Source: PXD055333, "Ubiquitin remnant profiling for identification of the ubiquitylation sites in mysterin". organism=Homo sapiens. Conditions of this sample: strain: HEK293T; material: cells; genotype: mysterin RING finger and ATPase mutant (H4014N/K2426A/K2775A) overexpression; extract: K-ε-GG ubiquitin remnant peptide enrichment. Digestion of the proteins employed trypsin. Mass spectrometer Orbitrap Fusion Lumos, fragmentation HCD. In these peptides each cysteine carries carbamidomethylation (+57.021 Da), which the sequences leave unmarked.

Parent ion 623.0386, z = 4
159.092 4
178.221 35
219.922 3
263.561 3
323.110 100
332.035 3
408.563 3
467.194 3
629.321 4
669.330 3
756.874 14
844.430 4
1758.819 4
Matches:
- WCDCK[GG]LPNSK[GG]QSQDEPLR (confidence 0.35)
- something else (confidence 0.65)
Annotation: 159.092 [immonium W], 629.321 [y_5], 756.874 [y_12(2+)], 844.430 [y_7]